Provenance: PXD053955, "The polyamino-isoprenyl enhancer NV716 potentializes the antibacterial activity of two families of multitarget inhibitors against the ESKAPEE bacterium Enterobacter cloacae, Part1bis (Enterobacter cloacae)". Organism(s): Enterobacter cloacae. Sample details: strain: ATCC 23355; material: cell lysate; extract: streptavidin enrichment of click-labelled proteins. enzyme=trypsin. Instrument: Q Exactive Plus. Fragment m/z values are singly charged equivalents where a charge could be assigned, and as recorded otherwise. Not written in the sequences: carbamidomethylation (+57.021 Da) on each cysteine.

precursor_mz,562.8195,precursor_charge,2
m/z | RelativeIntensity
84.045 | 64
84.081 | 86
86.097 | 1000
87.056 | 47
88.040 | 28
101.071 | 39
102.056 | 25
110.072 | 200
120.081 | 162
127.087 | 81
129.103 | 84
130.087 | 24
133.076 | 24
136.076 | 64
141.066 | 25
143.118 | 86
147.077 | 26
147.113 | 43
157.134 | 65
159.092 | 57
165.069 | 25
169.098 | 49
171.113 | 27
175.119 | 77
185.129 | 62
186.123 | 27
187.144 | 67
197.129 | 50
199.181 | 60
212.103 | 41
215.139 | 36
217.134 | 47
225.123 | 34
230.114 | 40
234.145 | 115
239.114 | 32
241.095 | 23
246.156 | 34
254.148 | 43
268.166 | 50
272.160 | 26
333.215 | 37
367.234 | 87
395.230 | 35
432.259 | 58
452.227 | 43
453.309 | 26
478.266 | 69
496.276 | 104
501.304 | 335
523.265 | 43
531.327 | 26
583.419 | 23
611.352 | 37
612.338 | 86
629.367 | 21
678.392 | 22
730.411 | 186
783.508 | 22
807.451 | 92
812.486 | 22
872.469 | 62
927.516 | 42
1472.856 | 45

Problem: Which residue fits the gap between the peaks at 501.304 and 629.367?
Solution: The separation is 128.063, consistent with glutamine (Q) at residue mass 128.059.

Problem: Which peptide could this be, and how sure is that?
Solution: (pyro)-QLGLTQPAVSK
Probability: 99%
Lower-ranked matches: none in contention

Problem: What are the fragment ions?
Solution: a1 = 84.045 | imm(K-17) = 84.081 | imm(L/I) = 86.097 | imm(Q) = 101.071 | y1-18 = 129.103 | y1-17 = 130.087 | internal LG-28 = 143.118 | y1 = 147.113 | internal PA = 169.098 | internal LG = 171.113 | internal LT-28 = 187.144 | a2 = 197.129 | internal TQ-18 = 212.103 | internal LT = 215.139 | b2 = 225.123 | internal TQ = 230.114 | y2 = 234.145 | a3 = 254.148 | internal PAV = 268.166 | internal GLT = 272.160 | y3 = 333.215 | a4 = 367.234 | b4 = 395.230 | b5-18 = 478.266 | b5 = 496.276 | y5 = 501.304 | y6-18 = 611.352 | y6-17 = 612.338 | y6 = 629.367 | y7 = 730.411

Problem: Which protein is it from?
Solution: Transcriptional regulator TdcA (TUM16652_11660, A0ABD0BQI8), residues 30 to 40; the same sequence is also encoded elsewhere (other genes: 7).

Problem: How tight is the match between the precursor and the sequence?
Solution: Computed m/z 562.8191, giving +0.6 ppm error.

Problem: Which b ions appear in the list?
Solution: b2, b4 and b5.

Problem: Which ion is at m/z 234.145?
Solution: m/z 234.145 is due to y2, that is, the last 2 residues (SK), charge 1+.